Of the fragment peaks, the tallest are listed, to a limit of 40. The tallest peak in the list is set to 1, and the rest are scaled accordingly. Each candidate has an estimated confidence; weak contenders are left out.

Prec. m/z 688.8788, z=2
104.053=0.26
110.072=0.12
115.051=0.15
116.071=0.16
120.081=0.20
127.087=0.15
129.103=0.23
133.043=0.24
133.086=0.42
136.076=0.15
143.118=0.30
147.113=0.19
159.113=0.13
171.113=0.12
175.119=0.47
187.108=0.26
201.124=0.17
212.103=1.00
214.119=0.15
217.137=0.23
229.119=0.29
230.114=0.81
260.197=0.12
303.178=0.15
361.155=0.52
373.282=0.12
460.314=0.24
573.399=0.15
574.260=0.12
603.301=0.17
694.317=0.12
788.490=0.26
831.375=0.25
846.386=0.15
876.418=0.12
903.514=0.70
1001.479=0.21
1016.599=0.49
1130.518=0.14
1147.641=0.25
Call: [+43.0058]-SVMIDSQLSLLK 0.90
Mods: carbamylation on the N-terminus; Calculated mass: 1375.7381 Da; Share of listed intensity explained: 55%; Protein's organism: Candidatus Nitrospira; Order taken from the database: S1-V2, S6-Q7
Fragment assignments:
104.053,immonium M
129.103,y1-H2O
147.113,y1
201.124,internal LS
212.103,b2-H2O
229.119,internal ID
230.114,b2
260.197,y2
361.155,b3
373.282,y3
460.314,y4
573.399,y5
788.490,y7
903.514,y8
1016.599,y9
1147.641,y10

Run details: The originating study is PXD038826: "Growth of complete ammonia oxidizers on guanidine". Source organism: Candidatus Nitrospira inopinata. The proteins underwent trypsin digestion. Spectra were acquired by HCD fragmentation; the instrument was Q Exactive HF.